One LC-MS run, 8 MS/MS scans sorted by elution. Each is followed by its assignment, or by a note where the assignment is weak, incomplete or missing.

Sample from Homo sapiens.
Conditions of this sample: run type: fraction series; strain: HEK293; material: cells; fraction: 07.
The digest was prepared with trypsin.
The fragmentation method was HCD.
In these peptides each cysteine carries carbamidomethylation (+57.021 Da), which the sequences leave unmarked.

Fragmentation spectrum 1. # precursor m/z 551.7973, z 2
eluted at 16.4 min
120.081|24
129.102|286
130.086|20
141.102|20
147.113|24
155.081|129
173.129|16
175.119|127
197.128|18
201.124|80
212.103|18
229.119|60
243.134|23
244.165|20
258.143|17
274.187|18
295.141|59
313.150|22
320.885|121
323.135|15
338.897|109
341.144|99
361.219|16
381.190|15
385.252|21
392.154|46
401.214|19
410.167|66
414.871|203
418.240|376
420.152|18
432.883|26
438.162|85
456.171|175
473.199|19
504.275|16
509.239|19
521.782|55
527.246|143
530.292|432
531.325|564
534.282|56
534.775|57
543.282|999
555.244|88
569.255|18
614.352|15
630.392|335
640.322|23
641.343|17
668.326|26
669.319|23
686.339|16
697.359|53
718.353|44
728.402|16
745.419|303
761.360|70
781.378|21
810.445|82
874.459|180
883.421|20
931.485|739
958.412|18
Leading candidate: (+43.01)-KGEDVLGSVR
ID confidence: firm, 99%
PTMs: carbamylation on the N-terminus; Formula: C45H79N15O17; Theoretical neutral mass: 1101.5778 Da; Neutral mass: 1101.580 Da
Annotation:
y1	175.119
b2-NH3	212.103
internal LGS	258.143
y2	274.187
b3-NH3	341.144
y3	361.219
y4-NH3	401.214
y4	418.240
b4-NH3	456.171
b4	473.199
y5	531.325
p-NH3++	543.282
b5-NH3	555.244
y6	630.392
b6-NH3	668.326
y7	745.419
y8	874.459
y9	931.485

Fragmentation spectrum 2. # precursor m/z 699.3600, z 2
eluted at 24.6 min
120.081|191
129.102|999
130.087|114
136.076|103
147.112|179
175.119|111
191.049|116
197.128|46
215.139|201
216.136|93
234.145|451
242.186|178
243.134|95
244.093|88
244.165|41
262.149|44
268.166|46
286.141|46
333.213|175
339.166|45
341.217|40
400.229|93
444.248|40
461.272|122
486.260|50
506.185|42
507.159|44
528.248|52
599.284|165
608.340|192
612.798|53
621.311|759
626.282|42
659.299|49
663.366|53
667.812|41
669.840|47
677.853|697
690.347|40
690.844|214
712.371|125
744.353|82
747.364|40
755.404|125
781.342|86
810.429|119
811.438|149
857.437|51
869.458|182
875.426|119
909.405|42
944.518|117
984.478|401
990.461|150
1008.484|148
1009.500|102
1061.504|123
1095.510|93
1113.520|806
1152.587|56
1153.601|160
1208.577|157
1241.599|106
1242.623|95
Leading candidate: (+43.01)-IKEDNFFQVSK
ID confidence: firm, 99%
PTMs: carbamylation on the N-terminus; Formula: C63H96N16O20; Theoretical neutral mass: 1396.6987 Da; Neutral mass: 1396.705 Da
Annotation:
imm. F	120.081
a1	129.102
y1-NH3	130.087
y1	147.112
y2-H2O	216.136
y2	234.145
b2-NH3	268.166
y3	333.213
y4-NH3	444.248
y4	461.272
internal EDNF	506.185
y5	608.340
y10-NH3++	612.798
y10++	621.311
b5-NH3	626.282
p-H2O++	690.347
p-NH3++	690.844
y6	755.404
y7	869.458
y8	984.478
y9-H2O	1095.510
y9	1113.520

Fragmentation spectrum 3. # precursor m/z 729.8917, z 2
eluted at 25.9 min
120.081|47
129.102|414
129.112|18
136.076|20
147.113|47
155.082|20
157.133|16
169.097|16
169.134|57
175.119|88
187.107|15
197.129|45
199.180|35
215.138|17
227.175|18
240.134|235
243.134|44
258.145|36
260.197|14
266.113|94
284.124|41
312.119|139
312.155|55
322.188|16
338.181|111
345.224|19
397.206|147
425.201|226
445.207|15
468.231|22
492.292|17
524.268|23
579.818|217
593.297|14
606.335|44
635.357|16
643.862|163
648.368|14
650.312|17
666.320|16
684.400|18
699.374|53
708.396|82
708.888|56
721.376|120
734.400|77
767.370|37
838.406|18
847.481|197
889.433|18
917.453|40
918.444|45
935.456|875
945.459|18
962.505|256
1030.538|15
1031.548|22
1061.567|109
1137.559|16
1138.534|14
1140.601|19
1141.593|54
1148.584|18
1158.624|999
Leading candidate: (+43.01)-EKPVDLQNFGLR
ID confidence: firm, 99%
PTMs: carbamylation on the N-terminus; Formula: C64H103N19O20; Theoretical neutral mass: 1457.7627 Da; Neutral mass: 1457.769 Da
Annotation:
imm. F	120.081
internal PV-CO	169.134
y1	175.119
internal PV	197.129
b2-NH3	284.124
internal PVD	312.155
y3	345.224
y4	492.292
y10++	579.818
y5	606.335
y11-NH3++	635.357
y11++	643.862
p-NH3++	721.376
y6	734.400
y7	847.481
y8	962.505
y9	1061.567
y10-H2O	1140.601
y10-NH3	1141.593
y10	1158.624

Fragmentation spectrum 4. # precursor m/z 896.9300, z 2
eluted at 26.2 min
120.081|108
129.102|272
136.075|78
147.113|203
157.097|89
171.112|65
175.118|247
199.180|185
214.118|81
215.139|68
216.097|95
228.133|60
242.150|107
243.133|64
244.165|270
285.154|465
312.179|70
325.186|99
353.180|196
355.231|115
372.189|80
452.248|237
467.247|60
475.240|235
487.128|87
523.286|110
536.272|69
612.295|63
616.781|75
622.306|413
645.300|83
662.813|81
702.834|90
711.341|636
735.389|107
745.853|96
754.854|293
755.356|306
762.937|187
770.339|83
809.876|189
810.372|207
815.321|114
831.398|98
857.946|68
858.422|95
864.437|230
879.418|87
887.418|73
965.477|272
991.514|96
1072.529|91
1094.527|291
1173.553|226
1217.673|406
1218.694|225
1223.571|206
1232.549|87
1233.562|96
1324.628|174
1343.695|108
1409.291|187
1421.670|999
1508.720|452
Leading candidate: (+43.01)-IQSPTEETEIFYHR
ID confidence: firm, 99%
PTMs: carbamylation on the N-terminus; Formula: C79H117N21O27; Theoretical neutral mass: 1791.8428 Da; Neutral mass: 1791.845 Da
Annotation:
imm. F	120.081
a1	129.102
imm. Y	136.075
b1	157.097
y1	175.118
internal EI-CO	215.139
internal QS	216.097
internal EI	243.133
b2	285.154
y2	312.179
b3	372.189
y3	475.240
y9++	612.295
y4	622.306
y10++	662.813
y11-NH3++	702.834
y11++	711.341
y5	735.389
y12-H2O++	745.853
y12++	754.854
y12++ isotope	755.356
b13++	809.876
b7-H2O	810.372
y6	864.437
y7	965.477
y8	1094.527
y9	1223.571
y10	1324.628
y11	1421.670
y12	1508.720

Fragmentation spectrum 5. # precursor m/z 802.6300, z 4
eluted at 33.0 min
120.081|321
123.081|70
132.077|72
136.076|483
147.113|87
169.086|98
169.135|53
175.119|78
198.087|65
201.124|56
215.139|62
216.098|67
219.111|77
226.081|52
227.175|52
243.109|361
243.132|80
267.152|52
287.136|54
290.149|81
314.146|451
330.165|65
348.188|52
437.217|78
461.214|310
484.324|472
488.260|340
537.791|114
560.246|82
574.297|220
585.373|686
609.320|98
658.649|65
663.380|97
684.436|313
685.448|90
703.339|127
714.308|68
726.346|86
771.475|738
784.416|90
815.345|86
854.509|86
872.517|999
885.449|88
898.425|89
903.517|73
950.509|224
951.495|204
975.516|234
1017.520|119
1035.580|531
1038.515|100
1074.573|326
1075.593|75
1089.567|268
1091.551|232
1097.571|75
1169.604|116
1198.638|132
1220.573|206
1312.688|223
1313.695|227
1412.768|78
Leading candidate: NQAFIEMN(+0.98)TEEAANTMVNYYTSVTPVLR
ID confidence: tentative, 45%
Alternatives: NQAFIEMNTEEAAN(+0.98)TMVNYYTSVTPVLR (tentative, 45%)
Neutral mass: 3206.491 Da
Annotation under the best match:
imm. F	120.081
imm. Y	136.076
y1	175.119
internal NT-H2O	198.087
internal VT	201.124
internal IE-CO	215.139
internal NT	216.098
internal AF	219.111
b2-NH3	226.081
b2	243.109
internal IE	243.132
internal ANT	287.136
b3	314.146
b4	461.214
y4	484.324
b5	574.297
y5	585.373
y6	684.436
b6	703.339
y7	771.475
y8-H2O	854.509
y8	872.517
y9	1035.580
y10	1198.638
y11	1312.688
y11 isotope	1313.695

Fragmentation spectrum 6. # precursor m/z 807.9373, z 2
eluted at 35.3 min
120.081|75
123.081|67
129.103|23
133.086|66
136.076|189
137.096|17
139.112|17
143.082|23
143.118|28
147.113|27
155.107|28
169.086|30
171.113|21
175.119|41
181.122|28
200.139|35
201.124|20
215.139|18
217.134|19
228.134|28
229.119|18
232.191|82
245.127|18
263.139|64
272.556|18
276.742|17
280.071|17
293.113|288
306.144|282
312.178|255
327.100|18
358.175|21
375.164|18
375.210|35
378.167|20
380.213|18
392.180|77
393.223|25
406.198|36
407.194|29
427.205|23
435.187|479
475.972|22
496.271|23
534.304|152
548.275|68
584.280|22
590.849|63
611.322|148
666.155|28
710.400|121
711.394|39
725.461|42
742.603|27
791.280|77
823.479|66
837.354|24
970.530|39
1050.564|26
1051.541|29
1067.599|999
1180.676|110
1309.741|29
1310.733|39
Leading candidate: (+43.01)-VYELPFLVALDHR
ID confidence: firm, 99%
PTMs: carbamylation on the N-terminus; Formula: C76H115N19O20; Theoretical neutral mass: 1613.8566 Da; Neutral mass: 1613.860 Da
Annotation:
imm. F	120.081
imm. Y	136.076
b1	143.082
internal VA-CO	143.118
internal VA	171.113
y1	175.119
internal LD-CO	201.124
internal PF-CO	217.134
internal LD	229.119
internal PF	245.127
internal YE	293.113
b2	306.144
y2	312.178
internal YEL	406.198
a3	407.194
y3	427.205
b3	435.187
y9++	534.304
b4	548.275
y10++	590.849
y5	611.322
y6	710.400
y7	823.479
y9-NH3	1050.564
y9	1067.599
y10	1180.676
y11	1309.741

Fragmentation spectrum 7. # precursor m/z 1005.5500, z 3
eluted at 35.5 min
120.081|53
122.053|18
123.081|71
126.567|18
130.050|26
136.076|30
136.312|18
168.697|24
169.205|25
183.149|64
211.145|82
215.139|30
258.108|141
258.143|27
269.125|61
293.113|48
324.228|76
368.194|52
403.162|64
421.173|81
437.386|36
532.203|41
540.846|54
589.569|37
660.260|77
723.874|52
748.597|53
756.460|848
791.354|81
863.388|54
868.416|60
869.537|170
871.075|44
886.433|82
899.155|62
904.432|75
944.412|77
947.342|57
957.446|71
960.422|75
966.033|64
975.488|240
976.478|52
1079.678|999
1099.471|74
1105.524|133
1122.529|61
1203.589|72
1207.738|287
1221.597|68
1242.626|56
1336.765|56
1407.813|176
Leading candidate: EQYEQILAFVQGTVAEGAPIIPISAQLK selected as M+1
ID confidence: good, 90%
PTMs: none; Formula: C138H221N33O42; Theoretical neutral mass: 3012.6172 Da; Neutral mass: 3013.628 Da (M+1 peak)
Annotation:
imm. F	120.081
imm. Y	136.076
internal PI-CO	183.149
internal PI	211.145
b2	258.108
internal GTV	258.143
internal YE	293.113
internal PII	324.228
b3-H2O	403.162
b3	421.173
b4-H2O	532.203
b5-H2O	660.260
y7	756.460
b6	791.354
y8	869.537
b7-H2O	886.433
b7	904.432
b8	975.488
y10	1079.678
b9-NH3	1105.524
b9	1122.529
b10-H2O	1203.589
y12	1207.738
b10	1221.597
y13	1336.765
y14	1407.813

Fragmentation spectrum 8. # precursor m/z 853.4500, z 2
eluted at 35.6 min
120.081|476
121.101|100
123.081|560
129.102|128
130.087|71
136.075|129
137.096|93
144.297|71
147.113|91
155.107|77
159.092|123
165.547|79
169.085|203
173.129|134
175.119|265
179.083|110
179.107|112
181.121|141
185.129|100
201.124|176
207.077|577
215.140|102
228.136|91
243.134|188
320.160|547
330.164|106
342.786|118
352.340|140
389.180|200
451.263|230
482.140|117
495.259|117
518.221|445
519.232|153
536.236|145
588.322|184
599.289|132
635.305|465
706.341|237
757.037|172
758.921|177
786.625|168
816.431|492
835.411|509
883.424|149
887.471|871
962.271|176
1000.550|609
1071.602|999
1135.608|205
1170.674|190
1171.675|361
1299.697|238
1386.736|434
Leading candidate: (+43.01)-YISEVALALDYLHR
ID confidence: firm, 99%
PTMs: carbamylation on the N-terminus; Formula: C78H120N20O23; Theoretical neutral mass: 1704.8835 Da; Neutral mass: 1704.885 Da
Annotation:
imm. Y	136.075
internal IS-CO	173.129
y1	175.119
a1	179.083
internal AL	185.129
internal IS	201.124
b1	207.077
b2	320.160
internal ISE	330.164
b3-H2O	389.180
b4-H2O	518.221
b4	536.236
y4	588.322
b5	635.305
b6	706.341
y6	816.431
y7	887.471
y8	1000.550
y9	1071.602
y10	1170.674
y11	1299.697
y12	1386.736